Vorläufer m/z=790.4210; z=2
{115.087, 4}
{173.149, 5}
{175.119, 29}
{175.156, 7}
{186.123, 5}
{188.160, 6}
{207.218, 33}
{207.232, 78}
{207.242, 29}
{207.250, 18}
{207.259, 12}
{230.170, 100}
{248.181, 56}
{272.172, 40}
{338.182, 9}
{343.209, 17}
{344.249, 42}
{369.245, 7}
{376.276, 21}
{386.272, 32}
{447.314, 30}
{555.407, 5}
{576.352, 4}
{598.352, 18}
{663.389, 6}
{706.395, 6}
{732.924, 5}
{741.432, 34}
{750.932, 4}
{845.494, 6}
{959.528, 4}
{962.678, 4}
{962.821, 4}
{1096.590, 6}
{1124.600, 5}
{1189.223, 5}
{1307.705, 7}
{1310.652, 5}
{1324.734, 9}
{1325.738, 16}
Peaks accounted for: {"tag ion": 230.170, "precursor-H3PO4^2": 741.432, "b1": 386.272, "y2": 447.314, "y1": 376.276, "y8-H3PO4": 1096.590, "y6-H3PO4": 845.494, "b4-H3PO4": 706.395, "y4": 663.389, "y3": 576.352}
Top candidate: [TMT6plex]-RHNS[Phospho]ISEAK[TMT6plex] (0.90); or [TMT6plex]-RHNSIS[Phospho]EAK[TMT6plex] (0.05)
These differ only in where the modification sits.
Modified residues: a TMT 6/10/11-plex tag on the N-terminus, phosphorylation on S4 and a TMT 6/10/11-plex tag on K9; Elemental formula: C58[13C]8H113N18[15N]2O22P; Calculated monoisotopic mass: 1578.8285 Da; Precursor mass error: -0.7 ppm; Bonds covered: 5 of 8; Source protein: 1-phosphatidylinositol 4,5-bisphosphate phosphodiesterase beta-3 (PLCB3, Q01970); Neutral mass: 1578.827 Da

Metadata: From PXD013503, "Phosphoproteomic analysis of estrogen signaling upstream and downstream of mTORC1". Organism(s): Homo sapiens. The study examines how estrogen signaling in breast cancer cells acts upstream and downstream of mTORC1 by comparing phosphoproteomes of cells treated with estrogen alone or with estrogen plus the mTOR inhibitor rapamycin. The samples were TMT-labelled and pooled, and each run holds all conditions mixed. The data come from Q Exactive.